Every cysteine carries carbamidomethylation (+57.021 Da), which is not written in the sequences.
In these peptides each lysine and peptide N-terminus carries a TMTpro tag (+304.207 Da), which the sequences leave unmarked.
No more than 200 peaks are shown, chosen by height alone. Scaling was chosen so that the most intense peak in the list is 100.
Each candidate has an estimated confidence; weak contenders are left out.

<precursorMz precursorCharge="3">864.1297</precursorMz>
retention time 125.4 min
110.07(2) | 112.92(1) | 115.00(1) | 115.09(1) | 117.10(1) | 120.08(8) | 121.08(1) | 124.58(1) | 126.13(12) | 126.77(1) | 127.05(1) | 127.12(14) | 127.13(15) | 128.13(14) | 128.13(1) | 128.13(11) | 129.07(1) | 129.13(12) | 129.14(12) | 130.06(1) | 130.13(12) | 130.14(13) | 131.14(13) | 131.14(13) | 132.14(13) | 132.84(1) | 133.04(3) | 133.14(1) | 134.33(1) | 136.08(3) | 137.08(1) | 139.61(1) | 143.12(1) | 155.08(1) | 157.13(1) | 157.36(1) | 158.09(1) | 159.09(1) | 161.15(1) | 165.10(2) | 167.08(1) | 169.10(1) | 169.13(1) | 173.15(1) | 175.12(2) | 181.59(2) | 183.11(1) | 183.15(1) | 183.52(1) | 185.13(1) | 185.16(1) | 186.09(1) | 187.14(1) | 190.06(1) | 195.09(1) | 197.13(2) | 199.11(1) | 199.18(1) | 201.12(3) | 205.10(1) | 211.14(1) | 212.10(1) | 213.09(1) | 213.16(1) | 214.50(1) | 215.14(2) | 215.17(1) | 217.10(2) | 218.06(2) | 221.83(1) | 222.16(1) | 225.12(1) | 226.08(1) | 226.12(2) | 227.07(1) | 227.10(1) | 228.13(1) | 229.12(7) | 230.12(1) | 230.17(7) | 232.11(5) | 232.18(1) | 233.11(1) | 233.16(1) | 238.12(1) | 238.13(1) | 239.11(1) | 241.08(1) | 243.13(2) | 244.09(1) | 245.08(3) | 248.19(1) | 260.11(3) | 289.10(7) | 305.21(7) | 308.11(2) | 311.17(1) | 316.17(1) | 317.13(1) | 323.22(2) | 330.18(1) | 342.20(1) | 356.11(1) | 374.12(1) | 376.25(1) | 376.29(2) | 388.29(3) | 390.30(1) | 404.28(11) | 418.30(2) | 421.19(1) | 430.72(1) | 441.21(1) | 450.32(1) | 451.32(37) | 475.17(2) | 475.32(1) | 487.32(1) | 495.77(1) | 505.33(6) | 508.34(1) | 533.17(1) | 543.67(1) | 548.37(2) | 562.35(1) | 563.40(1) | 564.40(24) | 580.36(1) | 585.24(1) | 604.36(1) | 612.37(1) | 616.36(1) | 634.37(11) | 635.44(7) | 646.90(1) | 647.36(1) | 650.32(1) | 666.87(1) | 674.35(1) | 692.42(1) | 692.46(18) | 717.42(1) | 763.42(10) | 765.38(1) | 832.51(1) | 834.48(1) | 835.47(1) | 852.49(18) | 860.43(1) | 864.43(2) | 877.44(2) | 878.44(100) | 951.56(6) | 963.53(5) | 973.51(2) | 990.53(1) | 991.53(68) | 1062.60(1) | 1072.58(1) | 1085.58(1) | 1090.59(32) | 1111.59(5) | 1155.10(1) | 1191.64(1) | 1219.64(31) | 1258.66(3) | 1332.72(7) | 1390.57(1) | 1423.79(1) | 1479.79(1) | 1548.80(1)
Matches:
  VTEEDIVELFCVCGALK: secure
Modifications: only the fixed ones; Molecular formula: C102[13C]14H190N22[15N]4O35S2; Monoisotopic mass: 2589.3679 Da; Explained intensity: 88%; Backbone bonds with an ion: 16 of 16; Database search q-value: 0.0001; Protein match: Polymerase delta-interacting protein 3 (Poldip3, Q8BG81); Protein positions: 291-307; Measured neutral mass: 2589.367 Da
Peak identities: 120.08 = imm F, 121.08 = imm F M+1, 126.13 = reporter, 127.12 = reporter, 127.13 = reporter, 128.13 = reporter, 128.13 = reporter, 128.13 = reporter, 129.07 = internal GA, 129.13 = reporter, 129.14 = reporter, 130.13 = reporter, 130.14 = reporter, 131.14 = reporter, 131.14 = reporter, 132.14 = reporter, 133.04 = imm C(cam), 133.14 = reporter, 157.13 = internal AL-CO, 185.13 = internal AL, 185.16 = internal IV-CO, 190.06 = internal CG-CO, 201.12 = internal DI-CO, 213.16 = internal IV, 215.14 = internal EL-CO, 218.06 = internal CG, 225.12 = internal EL-H2O, 227.07 = internal ED-H2O, 229.12 = internal DI, 230.12 = internal DI M+1, 232.11 = internal CV-CO, 233.11 = internal CV-CO M+1, 243.13 = internal EL, 245.08 = internal ED, 260.11 = internal CV, 289.10 = internal CGA, 305.21 = tag ion, 308.11 = internal FC, 317.13 = internal VCG, 342.20 = internal IVE, 356.11 = internal EED-H2O, 374.12 = internal EED, 376.29 = a1, 404.28 = b1, 421.19 = internal LFC, 451.32 = y1, 475.17 = internal TEED, 487.32 = b2-H2O, 505.33 = b2, 564.40 = y2, 616.36 = b3-H2O, 634.37 = b3, 635.44 = y3, 692.46 = y4, 763.42 = b4, 835.47 = y5-NH3, 852.49 = y5, 860.43 = b5-H2O, 878.44 = b5, 951.56 = y6, 963.53 = a6, 973.51 = b6-H2O, 991.53 = b6, 1062.60 = a7, 1072.58 = b7-H2O, 1090.59 = b7, 1111.59 = y7, 1191.64 = a8, 1219.64 = b8, 1258.66 = y8, 1332.72 = b9, 1479.79 = b10

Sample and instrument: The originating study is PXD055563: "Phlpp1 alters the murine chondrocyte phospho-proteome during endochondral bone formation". Taxon: Mus musculus. Experimental condition: material: chondrocytes; extract: total protein (unenriched); fraction: 07. Protease for the digest: trypsin. The instrument in this experiment was Orbitrap Fusion Lumos.